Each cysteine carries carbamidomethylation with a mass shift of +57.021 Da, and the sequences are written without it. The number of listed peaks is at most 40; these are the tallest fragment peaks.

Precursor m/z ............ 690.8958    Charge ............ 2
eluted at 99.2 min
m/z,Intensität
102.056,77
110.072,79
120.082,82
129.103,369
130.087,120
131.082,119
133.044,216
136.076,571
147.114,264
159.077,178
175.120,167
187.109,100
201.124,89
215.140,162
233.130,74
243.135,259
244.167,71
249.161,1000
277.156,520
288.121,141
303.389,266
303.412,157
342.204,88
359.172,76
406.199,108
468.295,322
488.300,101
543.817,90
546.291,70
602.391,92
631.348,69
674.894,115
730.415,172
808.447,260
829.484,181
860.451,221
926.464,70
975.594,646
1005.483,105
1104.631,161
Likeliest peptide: YLEPYLKEVVK (90%)
Formula: C67H105N13O18; Monoisotopic mass: 1379.7701 Da; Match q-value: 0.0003; Protein match: Cytochrome b-c1 complex subunit 7 (UQCR-14, Q9VXI6); Taxon: Drosophila melanogaster; Stretches of unproven order: Y1-L2, P4-L6, K7-V10
Interpreted peaks: 147.114 -> y1 | 602.391 -> y5 | 975.594 -> y8 | 488.300 -> y8++ | 1104.631 -> y9 | 277.156 -> b2 | 406.199 -> b3 | 129.103 -> y1-H2O | 130.087 -> y1-NH3 | 543.817 -> y9-H2O++ | 249.161 -> a2 | 215.140 -> int(LE-CO) | 243.135 -> int(LE) | 631.348 -> int(PYLKE) | 730.415 -> int(PYLKEV) | 102.056 -> immonium E | 136.076 -> immonium Y

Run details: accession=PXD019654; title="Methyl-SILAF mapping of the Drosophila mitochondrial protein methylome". Taxonomy: Drosophila melanogaster. Protease for the digest: trypsin. MS2 fragmentation method: HCD.